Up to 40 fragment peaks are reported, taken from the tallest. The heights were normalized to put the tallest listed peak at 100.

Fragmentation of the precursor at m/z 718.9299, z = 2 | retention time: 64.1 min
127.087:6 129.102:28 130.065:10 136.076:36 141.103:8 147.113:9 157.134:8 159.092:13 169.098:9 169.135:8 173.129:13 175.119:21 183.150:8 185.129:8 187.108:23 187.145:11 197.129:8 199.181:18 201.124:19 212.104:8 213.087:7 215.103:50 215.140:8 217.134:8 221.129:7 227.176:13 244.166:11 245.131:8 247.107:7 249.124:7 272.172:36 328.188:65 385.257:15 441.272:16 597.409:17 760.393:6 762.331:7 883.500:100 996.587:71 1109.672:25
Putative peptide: DVLLLGNDLVIPR
How sure: 99%
Mods: none | Chemical formula: C65H113N17O19 | Theoretical neutral mass: 1435.8399 Da | Share of listed intensity explained: 62% | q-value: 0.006 | Order not shown by the fragments: D1-V2, G6-D8, L9-V10
Identified fragments:
y1+	175.12
a2+	187.11
int. LL-CO	199.18
b2+	215.10
int. LL	227.18
y2+	272.17
b3+	328.19
y3+	385.26
b4+	441.27
y5+	597.41
y8+	883.50
y9+	996.59
y10+	1109.67

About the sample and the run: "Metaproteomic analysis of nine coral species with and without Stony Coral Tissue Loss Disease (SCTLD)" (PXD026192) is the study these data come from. Sample details: organism: Pseudodiploria clivosa; material: coral nubbin (tissue with skeleton). The digestion used trypsin. Instrument: Orbitrap Fusion Lumos.